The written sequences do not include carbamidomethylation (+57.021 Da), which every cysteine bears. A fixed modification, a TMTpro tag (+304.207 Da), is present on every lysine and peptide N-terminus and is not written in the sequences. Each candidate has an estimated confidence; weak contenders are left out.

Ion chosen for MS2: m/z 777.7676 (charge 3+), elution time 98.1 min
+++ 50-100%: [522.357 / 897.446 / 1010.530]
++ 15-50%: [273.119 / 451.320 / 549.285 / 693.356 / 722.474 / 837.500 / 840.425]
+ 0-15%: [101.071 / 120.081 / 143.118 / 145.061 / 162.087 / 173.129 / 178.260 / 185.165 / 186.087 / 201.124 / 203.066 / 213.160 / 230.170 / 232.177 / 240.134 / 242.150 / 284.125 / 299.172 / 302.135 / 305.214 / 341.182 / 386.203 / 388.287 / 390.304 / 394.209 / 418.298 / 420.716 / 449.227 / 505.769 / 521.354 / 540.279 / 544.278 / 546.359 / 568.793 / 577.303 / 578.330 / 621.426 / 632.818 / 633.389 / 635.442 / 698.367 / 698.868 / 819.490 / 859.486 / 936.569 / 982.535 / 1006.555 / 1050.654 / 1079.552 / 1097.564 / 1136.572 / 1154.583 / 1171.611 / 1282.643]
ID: LCDFGISGQLVDSIAK
ID confidence: 99%
Elemental formula: C91[13C]14H173N21[15N]4O31S; Theoretical neutral mass: 2330.2801 Da; Mass error: +0.4 ppm; Explained intensity: 78%; Bond coverage: 15 of 15; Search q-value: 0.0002; Species: Mus musculus; Residues the ladder does not order: none
What each peak is:
mz,ion
522.357,y(2)
897.446,b(5)
1010.530,b(6)
451.320,y(1)
693.356,b(3)
837.500,y(5)
273.119,int(SGQ)
840.425,b(4)
722.474,y(4)
1282.643,b(9)
635.442,y(3)
418.298,b(1)
145.061,int(SG)
936.569,y(6)
982.535,a(6)
120.081,imm(F)
1097.564,b(7)
186.087,int(GQ)
305.214,whole tag
578.330,b(2)
1154.583,b(8)
386.203,int(ISGQ)
101.071,imm(Q)
1079.552,b(7)-H2O
185.165,int(LV-CO)
299.172,int(GQL)
201.124,int(IS)
284.125,int(VDS-H2O)
819.490,y(5)-H2O
173.129,int(IS-CO)
213.160,int(LV)
1136.572,b(8)-H2O
302.135,int(VDS)
242.150,int(QL)
203.066,int(DS)
390.304,a(1)
Likely co-fragmented peptide: LQSPEFQSLFTEGLK, charge 3, m/z 778.11; its peaks: b(2) 546.359, y(3) 621.426, b(3) 633.389, b(5) 859.486, b(6) 1006.555

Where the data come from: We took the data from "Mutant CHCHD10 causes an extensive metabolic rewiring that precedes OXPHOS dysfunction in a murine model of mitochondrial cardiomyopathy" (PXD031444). The biological source of the sample is Mus musculus. Peptides were generated by digestion with trypsin. Tandem mass spectra were obtained on Orbitrap Fusion Lumos by means of HCD fragmentation.